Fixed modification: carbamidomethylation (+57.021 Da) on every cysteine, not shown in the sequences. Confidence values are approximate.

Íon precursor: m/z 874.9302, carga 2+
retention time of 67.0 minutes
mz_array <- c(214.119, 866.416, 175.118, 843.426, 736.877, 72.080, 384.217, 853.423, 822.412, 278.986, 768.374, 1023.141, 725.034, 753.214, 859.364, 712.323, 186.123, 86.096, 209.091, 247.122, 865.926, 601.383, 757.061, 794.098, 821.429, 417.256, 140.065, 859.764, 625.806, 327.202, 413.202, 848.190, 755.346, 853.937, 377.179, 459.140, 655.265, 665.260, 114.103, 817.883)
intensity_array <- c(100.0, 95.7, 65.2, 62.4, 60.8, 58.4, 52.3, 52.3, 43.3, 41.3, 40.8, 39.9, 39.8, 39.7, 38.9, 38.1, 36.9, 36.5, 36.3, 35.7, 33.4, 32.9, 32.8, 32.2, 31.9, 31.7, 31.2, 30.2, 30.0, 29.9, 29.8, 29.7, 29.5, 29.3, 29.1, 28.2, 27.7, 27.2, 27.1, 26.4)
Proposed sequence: [Carbamyl]-AVLGDM[Oxidation]ELDDTLNKR (35%)
Peaks accounted for: 72.080 = imm V, 86.096 = imm L/I, 175.118 = y1, 186.123 = a2, 214.119 = b2, 327.202 = b3, 417.256 = y3, 625.806 = y10++, 768.374 = y13++, 843.426 = y7-H2O, 865.926 = precursor-H2O++, 866.416 = precursor-NH3++

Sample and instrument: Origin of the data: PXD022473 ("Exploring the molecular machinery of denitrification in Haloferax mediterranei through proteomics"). The biological material was derived from Haloferax mediterranei ATCC 33500. Recorded for this sample: strain: R-4 (ATCC 33500); material: membrane fraction (detergent micelles); genotype: wild type; treatment: anaerobic with 50 mM nitrate (denitrifying); time: 6 days anaerobic incubation; medium: 20% salt water with 0.5% yeast extract; extract: Triton X-100 solubilised membrane proteins; method: reversed-phase peptide LC, positive ESI QTOF, Auto MS/MS. The digestion used trypsin. Acquired with CID fragmentation.